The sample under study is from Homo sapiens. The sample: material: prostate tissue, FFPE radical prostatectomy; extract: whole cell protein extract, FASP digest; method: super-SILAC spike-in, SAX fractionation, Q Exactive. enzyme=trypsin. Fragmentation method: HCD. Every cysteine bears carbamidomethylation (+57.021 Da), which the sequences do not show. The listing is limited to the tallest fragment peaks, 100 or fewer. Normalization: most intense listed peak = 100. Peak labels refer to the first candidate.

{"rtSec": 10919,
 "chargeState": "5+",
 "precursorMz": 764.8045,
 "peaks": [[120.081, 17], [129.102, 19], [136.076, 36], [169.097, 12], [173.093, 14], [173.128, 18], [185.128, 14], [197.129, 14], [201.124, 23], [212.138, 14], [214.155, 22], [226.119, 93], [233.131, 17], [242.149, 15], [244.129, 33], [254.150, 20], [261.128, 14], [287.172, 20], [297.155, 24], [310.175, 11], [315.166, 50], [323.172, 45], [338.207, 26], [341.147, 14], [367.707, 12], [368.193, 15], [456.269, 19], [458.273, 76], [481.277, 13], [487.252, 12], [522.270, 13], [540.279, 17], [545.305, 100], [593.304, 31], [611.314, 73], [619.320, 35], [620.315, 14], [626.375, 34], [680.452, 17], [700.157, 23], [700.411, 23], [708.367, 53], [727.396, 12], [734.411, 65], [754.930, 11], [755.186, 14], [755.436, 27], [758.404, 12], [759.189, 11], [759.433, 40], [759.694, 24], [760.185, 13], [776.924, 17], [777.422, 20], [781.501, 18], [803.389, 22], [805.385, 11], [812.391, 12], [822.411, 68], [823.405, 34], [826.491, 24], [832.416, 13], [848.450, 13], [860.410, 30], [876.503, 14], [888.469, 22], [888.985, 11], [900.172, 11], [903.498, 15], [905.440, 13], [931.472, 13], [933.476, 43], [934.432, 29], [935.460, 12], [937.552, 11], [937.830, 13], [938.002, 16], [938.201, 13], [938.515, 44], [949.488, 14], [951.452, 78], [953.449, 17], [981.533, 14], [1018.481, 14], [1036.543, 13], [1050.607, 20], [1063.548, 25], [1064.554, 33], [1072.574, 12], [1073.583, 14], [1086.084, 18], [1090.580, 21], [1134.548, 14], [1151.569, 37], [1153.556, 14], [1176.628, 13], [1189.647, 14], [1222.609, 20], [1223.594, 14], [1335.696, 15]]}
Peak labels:
m/z 120.081: imm. F
m/z 136.076: imm. Y
m/z 169.097: internal-AP
m/z 173.093: b2
m/z 173.128: internal-SL-CO
m/z 185.128: internal-IA
m/z 197.129: internal-PV
m/z 201.124: internal-SL
m/z 226.119: b3-H2O
m/z 244.129: b3
m/z 287.172: a4
m/z 297.155: b4-H2O
m/z 315.166: b4
m/z 323.172: internal-PPQ
m/z 341.147: internal-PQD
m/z 458.273: y4
m/z 481.277: internal-PNGLV
m/z 522.270: b7-H2O
m/z 540.279: b7
m/z 545.305: y5
m/z 593.304: b8-H2O
m/z 611.314: b8
m/z 708.367: b9
m/z 805.385: y7-NH3
m/z 822.411: y7
m/z 933.476: b11
m/z 934.432: y8-NH3
m/z 951.452: y8
m/z 1134.548: y10-NH3
m/z 1151.569: y10
m/z 1222.609: y11
m/z 1335.696: y12
First choice: ATAAPAGAPPQPQDLEFTKLPNGLVIASLENYSPVSR, probability 0.90
Modified residues: none; Molecular formula: C171H271N45O54; Theoretical neutral mass: 3818.9843 Da; Error: +0.5 ppm; Bonds covered: 14 of 36; Source protein: Cytochrome b-c1 complex subunit 2, mitochondrial (UQCRC2, P22695); Residues: 24-60; Species: Homo sapiens; Measured neutral mass: 3818.986 Da
Further peaks fit a co-eluting peptide: QLLAPVVKEIIDDKSLIINTNPVEVYK/4 at m/z 763.69, with b2 242.149, y2 310.175, y6 734.411, y7 848.450, y9 1063.548, y10 1176.628